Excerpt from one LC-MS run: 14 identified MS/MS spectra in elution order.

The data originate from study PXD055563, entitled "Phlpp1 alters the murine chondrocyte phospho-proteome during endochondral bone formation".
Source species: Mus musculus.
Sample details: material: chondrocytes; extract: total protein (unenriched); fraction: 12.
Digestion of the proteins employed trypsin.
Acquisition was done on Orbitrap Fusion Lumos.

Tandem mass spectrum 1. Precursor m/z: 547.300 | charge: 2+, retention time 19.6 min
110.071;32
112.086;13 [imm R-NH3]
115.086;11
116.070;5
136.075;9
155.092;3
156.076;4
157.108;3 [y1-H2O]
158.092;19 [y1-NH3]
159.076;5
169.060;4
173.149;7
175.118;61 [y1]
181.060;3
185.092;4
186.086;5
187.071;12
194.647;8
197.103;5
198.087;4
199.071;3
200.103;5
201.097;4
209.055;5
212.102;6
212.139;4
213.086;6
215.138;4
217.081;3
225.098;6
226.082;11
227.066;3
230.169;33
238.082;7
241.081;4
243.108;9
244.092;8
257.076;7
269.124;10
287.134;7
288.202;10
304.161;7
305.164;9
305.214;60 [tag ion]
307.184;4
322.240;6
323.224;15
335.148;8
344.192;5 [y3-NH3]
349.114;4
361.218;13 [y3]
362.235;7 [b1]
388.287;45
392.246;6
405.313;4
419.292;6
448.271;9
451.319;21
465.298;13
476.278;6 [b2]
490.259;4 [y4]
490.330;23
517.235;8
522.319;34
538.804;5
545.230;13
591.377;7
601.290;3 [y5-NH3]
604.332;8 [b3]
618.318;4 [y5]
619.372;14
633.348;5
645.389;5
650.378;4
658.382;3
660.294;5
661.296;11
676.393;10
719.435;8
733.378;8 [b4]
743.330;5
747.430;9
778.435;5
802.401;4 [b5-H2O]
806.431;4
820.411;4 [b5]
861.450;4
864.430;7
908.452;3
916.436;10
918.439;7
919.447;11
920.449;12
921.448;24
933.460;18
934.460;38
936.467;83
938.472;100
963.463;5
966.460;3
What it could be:
1) [+304.2071]-GNQESVR - 0.90
Mods: a TMTpro tag on the N-terminus; Backbone bonds with an ion: 6 of 6; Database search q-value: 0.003; Organism: Mus musculus; Residues whose order the peaks leave open: none

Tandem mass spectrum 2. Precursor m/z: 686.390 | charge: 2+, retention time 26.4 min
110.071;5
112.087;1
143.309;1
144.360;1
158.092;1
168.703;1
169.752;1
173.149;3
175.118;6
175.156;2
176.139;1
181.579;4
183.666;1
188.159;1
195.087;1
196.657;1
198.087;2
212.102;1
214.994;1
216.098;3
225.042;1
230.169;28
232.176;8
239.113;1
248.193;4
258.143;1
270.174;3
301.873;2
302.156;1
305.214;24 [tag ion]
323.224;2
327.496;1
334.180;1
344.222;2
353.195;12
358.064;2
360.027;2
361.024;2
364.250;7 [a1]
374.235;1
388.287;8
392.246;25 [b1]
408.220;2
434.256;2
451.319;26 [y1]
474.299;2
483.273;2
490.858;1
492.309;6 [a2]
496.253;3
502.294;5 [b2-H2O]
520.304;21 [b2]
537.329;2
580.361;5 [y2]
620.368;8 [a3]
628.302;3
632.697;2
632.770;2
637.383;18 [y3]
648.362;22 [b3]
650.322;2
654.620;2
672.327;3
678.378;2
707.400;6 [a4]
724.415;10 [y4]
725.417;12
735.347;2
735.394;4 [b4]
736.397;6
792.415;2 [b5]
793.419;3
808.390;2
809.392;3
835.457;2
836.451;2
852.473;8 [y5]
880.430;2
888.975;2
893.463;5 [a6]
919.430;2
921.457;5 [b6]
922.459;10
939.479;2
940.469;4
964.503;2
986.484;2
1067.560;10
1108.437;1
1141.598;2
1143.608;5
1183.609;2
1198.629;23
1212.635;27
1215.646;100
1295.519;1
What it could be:
1) [+304.2071]-SQQSGEK[+304.2071] - 0.99
Mods: a TMTpro tag on the N-terminus and a TMTpro tag on K7; Backbone bonds with an ion: 6 of 6; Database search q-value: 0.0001; Residues whose order the peaks leave open: none

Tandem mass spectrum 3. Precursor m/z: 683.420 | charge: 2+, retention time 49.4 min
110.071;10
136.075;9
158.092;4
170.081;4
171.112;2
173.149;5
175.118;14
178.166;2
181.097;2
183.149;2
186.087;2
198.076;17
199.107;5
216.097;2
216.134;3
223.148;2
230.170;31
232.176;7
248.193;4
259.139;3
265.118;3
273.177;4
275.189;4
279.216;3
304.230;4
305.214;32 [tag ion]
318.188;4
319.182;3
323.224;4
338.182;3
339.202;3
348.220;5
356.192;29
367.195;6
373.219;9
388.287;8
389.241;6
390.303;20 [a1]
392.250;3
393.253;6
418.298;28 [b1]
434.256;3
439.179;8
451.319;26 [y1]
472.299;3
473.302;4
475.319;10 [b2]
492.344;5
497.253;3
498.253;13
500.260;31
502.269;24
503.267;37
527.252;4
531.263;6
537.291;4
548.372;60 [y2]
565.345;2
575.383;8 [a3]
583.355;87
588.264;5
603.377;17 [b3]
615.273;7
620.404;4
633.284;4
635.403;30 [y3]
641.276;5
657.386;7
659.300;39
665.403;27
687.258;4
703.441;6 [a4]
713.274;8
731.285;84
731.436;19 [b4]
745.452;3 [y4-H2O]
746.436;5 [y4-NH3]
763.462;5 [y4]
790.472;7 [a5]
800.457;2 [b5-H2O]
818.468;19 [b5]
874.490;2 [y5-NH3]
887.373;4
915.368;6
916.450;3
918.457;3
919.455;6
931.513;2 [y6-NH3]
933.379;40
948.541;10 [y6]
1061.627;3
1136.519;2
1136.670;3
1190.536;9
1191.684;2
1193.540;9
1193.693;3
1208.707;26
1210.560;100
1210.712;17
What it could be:
1) [+304.2071]-LGQQSPK[+304.2071] - 0.99
Mods: a TMTpro tag on the N-terminus and a TMTpro tag on K7; Backbone bonds with an ion: 6 of 6; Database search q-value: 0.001; Organism: Mus musculus; Residues whose order the peaks leave open: none

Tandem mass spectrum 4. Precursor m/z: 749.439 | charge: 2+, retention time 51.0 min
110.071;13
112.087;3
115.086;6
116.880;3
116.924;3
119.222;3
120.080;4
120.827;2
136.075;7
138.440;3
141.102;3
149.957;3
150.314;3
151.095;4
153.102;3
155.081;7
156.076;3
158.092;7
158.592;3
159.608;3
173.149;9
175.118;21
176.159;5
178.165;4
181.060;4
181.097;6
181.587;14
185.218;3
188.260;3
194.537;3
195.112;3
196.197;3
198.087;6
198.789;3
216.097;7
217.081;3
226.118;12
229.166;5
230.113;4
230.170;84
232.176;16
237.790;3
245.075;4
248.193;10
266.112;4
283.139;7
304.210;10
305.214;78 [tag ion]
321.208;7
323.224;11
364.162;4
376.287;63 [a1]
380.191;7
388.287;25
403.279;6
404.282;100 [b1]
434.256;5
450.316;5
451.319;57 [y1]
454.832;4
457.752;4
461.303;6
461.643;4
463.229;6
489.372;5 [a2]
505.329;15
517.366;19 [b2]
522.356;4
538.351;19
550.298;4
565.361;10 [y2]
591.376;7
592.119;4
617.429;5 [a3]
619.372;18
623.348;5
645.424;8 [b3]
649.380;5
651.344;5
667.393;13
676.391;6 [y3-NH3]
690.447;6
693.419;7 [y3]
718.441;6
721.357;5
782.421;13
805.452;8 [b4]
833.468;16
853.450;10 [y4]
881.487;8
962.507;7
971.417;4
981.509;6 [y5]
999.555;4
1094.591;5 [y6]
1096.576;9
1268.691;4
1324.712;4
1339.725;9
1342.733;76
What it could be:
1) [+304.2071]-VIQC[+57.0215]QNK[+304.2071] - 0.99
Mods: a TMTpro tag on the N-terminus, carbamidomethylation on C4 and a TMTpro tag on K7; Backbone bonds with an ion: 6 of 6; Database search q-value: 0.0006; Organism: Mus musculus; Residues whose order the peaks leave open: none
Further peaks fit a co-eluting peptide: [+304.2071]-VTNVDESK[+304.2071], 2+, precursor 750.43. Ions: b2 505.329, y2 538.351, b3 619.372, y3 667.393, b4 718.441, y4 782.421, b5 833.468, y5 881.487, b6 962.507, y7 1096.576

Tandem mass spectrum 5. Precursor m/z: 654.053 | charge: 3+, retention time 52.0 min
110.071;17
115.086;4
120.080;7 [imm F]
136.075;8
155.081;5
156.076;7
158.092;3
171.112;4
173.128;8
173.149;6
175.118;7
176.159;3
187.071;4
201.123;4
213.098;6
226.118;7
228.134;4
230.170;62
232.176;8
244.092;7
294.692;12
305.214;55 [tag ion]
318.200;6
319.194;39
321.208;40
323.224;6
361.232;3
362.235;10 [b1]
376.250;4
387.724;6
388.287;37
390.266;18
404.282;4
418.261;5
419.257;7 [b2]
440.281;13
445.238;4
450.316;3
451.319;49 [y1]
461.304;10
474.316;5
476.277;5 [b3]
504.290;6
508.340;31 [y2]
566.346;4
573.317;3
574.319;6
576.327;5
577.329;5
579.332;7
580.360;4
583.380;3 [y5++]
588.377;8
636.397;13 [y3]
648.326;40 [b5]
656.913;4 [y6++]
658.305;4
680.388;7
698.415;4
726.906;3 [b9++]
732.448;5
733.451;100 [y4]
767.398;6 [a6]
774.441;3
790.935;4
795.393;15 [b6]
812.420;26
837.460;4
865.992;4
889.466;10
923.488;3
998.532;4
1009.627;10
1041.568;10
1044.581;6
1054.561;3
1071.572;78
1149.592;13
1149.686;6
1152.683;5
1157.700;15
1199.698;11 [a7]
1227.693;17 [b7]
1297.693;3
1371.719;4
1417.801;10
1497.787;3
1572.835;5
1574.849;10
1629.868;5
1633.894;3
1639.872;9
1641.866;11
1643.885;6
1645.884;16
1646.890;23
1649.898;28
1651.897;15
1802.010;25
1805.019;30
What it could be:
1) [+304.2071]-GGGGDFK[+304.2071]PQGK[+304.2071] - 0.99
Mods: a TMTpro tag on the N-terminus, a TMTpro tag on K7 and a TMTpro tag on K11; Backbone bonds with an ion: 9 of 10; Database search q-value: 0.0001; Organism: Mus musculus; Residues whose order the peaks leave open: G4-D5

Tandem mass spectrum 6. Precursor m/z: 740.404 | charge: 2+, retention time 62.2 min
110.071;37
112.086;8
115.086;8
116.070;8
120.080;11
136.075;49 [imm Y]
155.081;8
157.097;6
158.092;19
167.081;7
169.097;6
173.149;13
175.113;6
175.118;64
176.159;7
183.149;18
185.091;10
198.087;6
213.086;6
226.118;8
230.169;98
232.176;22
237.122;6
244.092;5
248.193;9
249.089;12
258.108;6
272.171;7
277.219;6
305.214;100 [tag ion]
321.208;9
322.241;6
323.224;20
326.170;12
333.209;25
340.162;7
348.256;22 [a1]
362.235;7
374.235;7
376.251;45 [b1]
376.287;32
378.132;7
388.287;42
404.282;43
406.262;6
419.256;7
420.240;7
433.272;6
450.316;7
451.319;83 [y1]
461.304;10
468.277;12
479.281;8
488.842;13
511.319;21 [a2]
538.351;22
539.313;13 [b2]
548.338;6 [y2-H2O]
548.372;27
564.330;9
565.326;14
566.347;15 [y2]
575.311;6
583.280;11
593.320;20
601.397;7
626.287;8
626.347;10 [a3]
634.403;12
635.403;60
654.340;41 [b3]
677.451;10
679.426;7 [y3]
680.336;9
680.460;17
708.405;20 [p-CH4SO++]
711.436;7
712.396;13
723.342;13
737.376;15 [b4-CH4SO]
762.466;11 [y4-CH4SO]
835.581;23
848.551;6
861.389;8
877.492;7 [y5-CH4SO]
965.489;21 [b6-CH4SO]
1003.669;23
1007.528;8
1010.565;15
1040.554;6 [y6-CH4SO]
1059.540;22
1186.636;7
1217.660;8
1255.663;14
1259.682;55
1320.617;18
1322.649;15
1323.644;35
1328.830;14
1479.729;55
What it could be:
1) [+304.2071]-AYDM[+15.9949]LDK[+304.2071] - 0.98
Mods: a TMTpro tag on the N-terminus, oxidation on M4 and a TMTpro tag on K7; Backbone bonds with an ion: 6 of 6; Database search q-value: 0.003; Organism: Mus musculus; Residues whose order the peaks leave open: none

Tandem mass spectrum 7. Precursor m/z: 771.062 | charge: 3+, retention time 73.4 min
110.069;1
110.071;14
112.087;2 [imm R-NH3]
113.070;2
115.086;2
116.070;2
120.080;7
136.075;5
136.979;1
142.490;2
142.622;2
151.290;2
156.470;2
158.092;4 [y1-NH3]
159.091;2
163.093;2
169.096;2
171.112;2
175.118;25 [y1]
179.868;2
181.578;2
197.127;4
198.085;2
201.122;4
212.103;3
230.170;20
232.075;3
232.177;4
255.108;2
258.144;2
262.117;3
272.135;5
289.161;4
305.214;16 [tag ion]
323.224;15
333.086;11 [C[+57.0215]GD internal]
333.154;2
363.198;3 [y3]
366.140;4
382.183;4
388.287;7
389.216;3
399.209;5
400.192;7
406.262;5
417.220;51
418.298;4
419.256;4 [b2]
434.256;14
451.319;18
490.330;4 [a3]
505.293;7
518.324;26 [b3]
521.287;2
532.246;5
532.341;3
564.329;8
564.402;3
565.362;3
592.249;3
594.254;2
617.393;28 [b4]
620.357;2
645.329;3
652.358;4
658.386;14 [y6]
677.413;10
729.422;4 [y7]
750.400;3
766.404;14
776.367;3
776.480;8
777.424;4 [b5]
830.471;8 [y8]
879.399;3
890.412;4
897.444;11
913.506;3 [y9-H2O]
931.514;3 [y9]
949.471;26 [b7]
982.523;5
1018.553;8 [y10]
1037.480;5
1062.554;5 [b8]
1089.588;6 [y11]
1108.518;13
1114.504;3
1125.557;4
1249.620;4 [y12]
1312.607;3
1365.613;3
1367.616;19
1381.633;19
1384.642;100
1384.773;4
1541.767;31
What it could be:
1) [+304.2071]-GGVVC[+57.0215]GDLC[+57.0215]ASTTAPVVSTR - 0.99
Mods: a TMTpro tag on the N-terminus, carbamidomethylation on C5 and carbamidomethylation on C9; Backbone bonds with an ion: 14 of 19; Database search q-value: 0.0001; Residues whose order the peaks leave open: G1-G2, G6-D7, P15-V17, S18-T19
Further peaks fit a co-eluting peptide: [+304.2071]-EAFNMIDQNR, 2+, precursor 771.39. Ions: y2 289.161, y3 417.220, b2 505.293, y4 532.246, y5 645.329, b3 652.358, b4 766.404, y6 776.367, y7 890.412, b5 897.444, y8 1037.480, y9 1108.518, b7 1125.557

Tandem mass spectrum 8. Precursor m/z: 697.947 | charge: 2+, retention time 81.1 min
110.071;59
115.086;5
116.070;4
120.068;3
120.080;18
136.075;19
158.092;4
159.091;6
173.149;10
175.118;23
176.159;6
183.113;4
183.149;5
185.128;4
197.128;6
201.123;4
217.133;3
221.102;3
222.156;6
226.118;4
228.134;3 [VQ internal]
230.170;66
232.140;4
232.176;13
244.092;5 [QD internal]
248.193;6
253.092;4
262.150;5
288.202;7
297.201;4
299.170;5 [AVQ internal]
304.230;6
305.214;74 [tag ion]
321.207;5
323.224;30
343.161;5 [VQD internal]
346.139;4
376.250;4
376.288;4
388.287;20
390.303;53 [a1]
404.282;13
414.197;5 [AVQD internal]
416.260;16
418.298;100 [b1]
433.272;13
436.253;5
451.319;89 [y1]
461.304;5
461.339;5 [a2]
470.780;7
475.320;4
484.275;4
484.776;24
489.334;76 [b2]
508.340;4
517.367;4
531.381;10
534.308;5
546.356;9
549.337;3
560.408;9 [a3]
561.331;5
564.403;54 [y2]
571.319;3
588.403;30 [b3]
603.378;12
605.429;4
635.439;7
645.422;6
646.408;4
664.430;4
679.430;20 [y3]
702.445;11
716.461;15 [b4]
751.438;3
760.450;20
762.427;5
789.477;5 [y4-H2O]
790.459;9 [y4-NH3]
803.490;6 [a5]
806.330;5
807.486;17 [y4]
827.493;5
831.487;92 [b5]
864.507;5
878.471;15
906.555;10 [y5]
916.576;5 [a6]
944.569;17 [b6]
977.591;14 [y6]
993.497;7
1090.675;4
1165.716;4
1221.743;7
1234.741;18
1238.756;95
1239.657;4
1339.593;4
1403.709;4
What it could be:
1) [+304.2071]-LAVQDLK[+304.2071] - 0.98
Mods: a TMTpro tag on the N-terminus and a TMTpro tag on K7; Backbone bonds with an ion: 6 of 6; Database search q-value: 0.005; Residues whose order the peaks leave open: none

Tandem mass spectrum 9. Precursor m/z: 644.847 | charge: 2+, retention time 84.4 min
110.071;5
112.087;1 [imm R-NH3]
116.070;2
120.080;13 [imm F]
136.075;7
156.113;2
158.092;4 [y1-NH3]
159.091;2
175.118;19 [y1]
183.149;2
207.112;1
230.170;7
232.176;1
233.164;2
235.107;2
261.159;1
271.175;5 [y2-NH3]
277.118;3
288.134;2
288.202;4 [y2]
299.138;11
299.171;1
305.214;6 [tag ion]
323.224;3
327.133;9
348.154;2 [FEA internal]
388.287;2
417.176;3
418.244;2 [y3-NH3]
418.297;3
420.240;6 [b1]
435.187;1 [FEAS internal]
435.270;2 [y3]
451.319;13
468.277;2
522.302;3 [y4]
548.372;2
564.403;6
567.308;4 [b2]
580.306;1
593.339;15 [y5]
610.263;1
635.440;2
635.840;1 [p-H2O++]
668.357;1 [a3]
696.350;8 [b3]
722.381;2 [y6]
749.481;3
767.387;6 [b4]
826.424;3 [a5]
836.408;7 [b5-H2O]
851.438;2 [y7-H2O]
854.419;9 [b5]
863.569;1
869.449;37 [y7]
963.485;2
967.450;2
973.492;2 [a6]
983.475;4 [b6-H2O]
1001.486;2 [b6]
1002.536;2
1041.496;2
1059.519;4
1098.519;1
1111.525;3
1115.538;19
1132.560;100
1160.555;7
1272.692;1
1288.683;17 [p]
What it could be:
1) [+304.2071]-DFEASFIR - 0.99
Mods: a TMTpro tag on the N-terminus; Backbone bonds with an ion: 7 of 7; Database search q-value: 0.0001; Organism: Mus musculus; Residues whose order the peaks leave open: none

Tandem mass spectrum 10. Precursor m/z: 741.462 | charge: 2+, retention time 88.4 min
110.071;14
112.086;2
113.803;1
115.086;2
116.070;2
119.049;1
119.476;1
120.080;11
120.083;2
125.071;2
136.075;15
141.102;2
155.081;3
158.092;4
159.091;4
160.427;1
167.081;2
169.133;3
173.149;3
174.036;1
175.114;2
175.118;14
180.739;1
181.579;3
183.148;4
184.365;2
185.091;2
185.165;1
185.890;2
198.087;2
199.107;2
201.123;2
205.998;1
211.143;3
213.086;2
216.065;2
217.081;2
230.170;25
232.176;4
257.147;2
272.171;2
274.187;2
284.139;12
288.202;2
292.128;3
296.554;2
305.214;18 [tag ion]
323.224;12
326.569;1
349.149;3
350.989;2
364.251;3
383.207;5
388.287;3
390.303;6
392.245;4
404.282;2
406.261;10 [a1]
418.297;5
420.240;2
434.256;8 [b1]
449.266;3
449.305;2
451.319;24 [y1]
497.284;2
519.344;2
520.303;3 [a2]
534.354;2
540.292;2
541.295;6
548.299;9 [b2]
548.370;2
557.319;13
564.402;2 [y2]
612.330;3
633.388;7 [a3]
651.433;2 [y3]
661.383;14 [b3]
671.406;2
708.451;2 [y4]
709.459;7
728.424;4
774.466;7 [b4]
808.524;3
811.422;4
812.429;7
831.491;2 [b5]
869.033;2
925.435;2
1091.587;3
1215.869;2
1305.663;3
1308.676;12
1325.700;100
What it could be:
1) [+304.2071]-ENLLGSIK[+304.2071] - 0.99
Mods: a TMTpro tag on the N-terminus and a TMTpro tag on K8; Backbone bonds with an ion: 7 of 7; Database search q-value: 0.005; Organism: Mus musculus; Residues whose order the peaks leave open: none

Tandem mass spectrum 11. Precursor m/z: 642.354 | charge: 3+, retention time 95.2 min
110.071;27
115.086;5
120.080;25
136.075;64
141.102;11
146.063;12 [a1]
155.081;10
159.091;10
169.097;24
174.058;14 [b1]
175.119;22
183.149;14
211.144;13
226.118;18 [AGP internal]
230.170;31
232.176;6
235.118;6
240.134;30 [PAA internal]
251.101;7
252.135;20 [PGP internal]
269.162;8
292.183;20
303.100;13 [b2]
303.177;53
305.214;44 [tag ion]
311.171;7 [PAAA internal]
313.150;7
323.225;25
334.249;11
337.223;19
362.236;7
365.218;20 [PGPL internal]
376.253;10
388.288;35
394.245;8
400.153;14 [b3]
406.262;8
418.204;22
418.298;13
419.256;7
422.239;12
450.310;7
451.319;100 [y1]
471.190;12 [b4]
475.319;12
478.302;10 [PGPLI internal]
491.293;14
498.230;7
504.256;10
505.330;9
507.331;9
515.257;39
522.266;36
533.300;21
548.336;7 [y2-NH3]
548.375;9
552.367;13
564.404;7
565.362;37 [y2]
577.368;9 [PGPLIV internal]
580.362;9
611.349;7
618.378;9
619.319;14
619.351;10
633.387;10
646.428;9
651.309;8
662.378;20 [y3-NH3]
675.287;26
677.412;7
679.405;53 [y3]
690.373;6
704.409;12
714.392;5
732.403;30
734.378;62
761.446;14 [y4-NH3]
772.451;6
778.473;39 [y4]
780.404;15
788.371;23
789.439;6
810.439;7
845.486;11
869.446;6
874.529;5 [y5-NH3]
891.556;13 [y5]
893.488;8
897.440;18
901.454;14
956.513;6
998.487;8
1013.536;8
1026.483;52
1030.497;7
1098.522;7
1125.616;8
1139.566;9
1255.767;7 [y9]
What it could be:
1) [+42.0106]-MEPAAAGPGPLIVNNK[+304.2071] - 0.99
Mods: acetylation on the N-terminus and a TMTpro tag on K16; Backbone bonds with an ion: 10 of 15; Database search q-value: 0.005; Organism: Mus musculus; Residues whose order the peaks leave open: A5-G7, P8-L11

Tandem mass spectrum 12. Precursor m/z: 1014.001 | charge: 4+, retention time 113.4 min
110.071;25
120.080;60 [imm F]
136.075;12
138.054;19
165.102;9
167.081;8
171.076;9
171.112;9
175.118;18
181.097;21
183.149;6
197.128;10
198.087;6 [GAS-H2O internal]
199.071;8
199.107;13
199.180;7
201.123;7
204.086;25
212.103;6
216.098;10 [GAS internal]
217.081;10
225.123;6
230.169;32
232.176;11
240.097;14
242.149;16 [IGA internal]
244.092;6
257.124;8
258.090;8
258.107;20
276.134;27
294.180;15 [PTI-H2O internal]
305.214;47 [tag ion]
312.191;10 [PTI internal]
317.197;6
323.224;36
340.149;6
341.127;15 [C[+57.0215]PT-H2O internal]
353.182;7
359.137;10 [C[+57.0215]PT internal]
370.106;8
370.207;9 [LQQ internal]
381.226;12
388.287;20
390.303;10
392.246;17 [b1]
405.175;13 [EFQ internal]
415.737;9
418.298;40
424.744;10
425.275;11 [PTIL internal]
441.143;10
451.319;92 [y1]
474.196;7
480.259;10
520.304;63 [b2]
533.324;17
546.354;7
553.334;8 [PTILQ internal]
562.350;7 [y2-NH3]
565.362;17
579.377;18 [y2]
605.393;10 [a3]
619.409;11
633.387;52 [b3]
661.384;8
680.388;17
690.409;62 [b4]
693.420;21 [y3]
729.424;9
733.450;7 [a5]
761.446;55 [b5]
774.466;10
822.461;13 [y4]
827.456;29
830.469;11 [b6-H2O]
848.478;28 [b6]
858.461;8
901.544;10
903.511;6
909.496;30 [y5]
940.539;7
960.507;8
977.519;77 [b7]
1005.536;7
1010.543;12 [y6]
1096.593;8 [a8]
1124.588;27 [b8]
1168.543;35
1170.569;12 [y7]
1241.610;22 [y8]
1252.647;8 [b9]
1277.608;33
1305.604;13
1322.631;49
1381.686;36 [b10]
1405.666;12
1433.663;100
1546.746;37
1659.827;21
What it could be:
1) [+304.2071]-SQIGASEFQEFC[+57.0215]PTILQQLDSQAC[+57.0215]TSENQK[+304.2071] - 0.99
Mods: a TMTpro tag on the N-terminus, carbamidomethylation on C12, carbamidomethylation on C24 and a TMTpro tag on K30; Backbone bonds with an ion: 18 of 29; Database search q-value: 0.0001; Organism: Mus musculus; Residues whose order the peaks leave open: F11-Q22

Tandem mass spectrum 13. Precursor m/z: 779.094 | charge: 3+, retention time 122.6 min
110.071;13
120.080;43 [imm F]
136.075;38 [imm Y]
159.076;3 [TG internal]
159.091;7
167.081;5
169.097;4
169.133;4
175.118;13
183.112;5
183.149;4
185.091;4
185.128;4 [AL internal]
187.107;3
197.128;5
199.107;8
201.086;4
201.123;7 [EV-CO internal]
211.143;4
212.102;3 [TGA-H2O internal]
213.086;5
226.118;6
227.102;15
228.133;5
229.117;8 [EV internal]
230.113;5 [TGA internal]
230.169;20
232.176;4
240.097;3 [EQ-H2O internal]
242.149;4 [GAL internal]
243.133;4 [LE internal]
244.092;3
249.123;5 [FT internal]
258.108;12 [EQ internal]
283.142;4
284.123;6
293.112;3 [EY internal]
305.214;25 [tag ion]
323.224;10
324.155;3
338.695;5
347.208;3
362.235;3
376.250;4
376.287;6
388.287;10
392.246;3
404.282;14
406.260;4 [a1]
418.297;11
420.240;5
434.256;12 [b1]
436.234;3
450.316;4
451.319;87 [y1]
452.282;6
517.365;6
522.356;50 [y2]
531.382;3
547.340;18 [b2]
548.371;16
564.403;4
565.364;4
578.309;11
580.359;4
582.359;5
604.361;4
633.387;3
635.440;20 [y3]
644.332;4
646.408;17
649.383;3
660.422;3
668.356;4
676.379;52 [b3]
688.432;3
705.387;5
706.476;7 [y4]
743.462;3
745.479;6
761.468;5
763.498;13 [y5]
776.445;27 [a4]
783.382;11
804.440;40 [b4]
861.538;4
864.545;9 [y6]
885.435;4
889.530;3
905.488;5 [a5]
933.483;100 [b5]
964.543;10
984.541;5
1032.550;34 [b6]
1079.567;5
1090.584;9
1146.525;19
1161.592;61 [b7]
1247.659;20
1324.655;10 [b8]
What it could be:
1) [+304.2071]-ELEQEVEYFTGALAK[+304.2071] - 0.99
Mods: a TMTpro tag on the N-terminus and a TMTpro tag on K15; Backbone bonds with an ion: 14 of 14; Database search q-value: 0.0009; Organism: Mus musculus; Residues whose order the peaks leave open: none

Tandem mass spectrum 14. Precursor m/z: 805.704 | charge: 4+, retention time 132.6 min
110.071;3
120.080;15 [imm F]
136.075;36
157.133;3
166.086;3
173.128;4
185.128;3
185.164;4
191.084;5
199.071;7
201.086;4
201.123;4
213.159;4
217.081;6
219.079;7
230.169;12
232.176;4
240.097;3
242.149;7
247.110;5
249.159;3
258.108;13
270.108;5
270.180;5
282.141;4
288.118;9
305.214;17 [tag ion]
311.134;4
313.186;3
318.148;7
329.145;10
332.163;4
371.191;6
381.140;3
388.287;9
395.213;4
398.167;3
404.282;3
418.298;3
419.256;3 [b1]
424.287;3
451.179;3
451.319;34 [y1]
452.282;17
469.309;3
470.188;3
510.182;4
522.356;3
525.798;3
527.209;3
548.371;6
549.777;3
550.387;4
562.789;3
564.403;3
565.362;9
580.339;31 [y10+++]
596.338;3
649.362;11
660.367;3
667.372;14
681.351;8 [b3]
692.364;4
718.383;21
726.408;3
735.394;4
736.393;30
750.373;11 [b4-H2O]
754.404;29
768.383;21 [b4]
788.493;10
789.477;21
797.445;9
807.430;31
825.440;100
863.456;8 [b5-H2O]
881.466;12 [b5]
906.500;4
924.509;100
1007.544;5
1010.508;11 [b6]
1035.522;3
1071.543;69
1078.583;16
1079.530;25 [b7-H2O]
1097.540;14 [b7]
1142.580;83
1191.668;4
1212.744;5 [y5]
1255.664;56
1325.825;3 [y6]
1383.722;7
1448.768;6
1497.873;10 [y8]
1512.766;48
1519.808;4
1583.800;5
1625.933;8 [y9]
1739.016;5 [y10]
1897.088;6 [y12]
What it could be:
1) [+304.2071]-NFDSLESLISAIQGDIEEAK[+304.2071]K[+304.2071] - 0.99
Mods: a TMTpro tag on the N-terminus, a TMTpro tag on K20 and a TMTpro tag on K21; Backbone bonds with an ion: 13 of 20; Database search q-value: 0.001; Organism: Mus musculus; Residues whose order the peaks leave open: F2-D3, S10-A11, G14-D15, E17-K20